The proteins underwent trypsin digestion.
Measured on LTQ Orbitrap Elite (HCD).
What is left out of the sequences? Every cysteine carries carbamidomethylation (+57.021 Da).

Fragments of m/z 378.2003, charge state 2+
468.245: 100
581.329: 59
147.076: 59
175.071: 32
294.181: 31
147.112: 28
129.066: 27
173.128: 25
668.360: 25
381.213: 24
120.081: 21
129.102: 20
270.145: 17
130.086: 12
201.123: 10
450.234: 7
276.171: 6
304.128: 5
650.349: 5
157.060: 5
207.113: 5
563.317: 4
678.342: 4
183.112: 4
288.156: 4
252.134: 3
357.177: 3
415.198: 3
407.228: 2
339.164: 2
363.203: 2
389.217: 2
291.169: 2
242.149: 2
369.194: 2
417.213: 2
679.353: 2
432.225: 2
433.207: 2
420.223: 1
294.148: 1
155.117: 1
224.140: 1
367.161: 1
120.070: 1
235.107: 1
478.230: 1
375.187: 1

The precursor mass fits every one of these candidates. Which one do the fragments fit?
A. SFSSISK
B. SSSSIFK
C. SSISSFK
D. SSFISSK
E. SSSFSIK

C
b and y ions with a match: 3 for A, 6 for B, 10 for C, 5 for D and 5 for E.

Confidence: high
Assignments: y4 = 468.245, y5 = 581.329, a2 = 147.076, b2 = 175.071, y2 = 294.181, y1 = 147.112, SI-CO internal = 173.128, y6 = 668.360, y3 = 381.213, immonium F = 120.081, y1-H2O = 129.102, b3-H2O = 270.145, y1-NH3 = 130.086, SI internal = 201.123, y4-H2O = 450.234, y2-H2O = 276.171, y6-H2O = 650.349, b2-H2O = 157.060, SF-CO internal = 207.113, y5-H2O = 563.317, SI-H2O internal = 183.112, b3 = 288.156, b4-H2O = 357.177, y3-H2O = 363.203, y5^2+ = 291.169, precursor-H2O^2+ = 369.194, SF internal = 235.107, b4 = 375.187